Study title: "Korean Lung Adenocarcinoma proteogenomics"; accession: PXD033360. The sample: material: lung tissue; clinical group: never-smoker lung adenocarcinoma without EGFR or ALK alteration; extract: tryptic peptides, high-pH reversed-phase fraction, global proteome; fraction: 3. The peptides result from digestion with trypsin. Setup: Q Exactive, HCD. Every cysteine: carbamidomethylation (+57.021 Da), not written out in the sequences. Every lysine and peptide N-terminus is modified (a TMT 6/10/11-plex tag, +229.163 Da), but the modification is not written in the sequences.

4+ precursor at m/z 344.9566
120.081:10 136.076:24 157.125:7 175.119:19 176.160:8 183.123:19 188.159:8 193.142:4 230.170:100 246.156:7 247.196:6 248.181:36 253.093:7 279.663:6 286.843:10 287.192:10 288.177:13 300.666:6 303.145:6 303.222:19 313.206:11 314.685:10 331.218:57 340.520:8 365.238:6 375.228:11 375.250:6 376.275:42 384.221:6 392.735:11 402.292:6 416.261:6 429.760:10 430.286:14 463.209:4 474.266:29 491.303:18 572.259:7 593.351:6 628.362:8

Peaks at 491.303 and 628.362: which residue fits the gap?
Peak-to-peak difference 137.059; matches histidine (H), residue mass 137.059.

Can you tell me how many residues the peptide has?
Length: 7 residues.

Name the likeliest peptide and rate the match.
TVYRHDK (prob. 0.99)

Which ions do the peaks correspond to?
[(136.076, "immonium Y"), (230.170, "whole tag"), (246.156, "y2++"), (253.093, "internal HD"), (303.222, "a1"), (314.685, "y3++"), (331.218, "b1"), (375.228, "b4++"), (376.275, "y1"), (384.221, "y4-NH3++"), (392.735, "y4++"), (402.292, "a2"), (430.286, "b2"), (474.266, "y5++"), (491.303, "y2"), (572.259, "internal YRHD"), (593.351, "b3"), (628.362, "y3")]

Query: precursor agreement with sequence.
Using the theoretical m/z of 344.9567, one obtains an error of -0.4 ppm.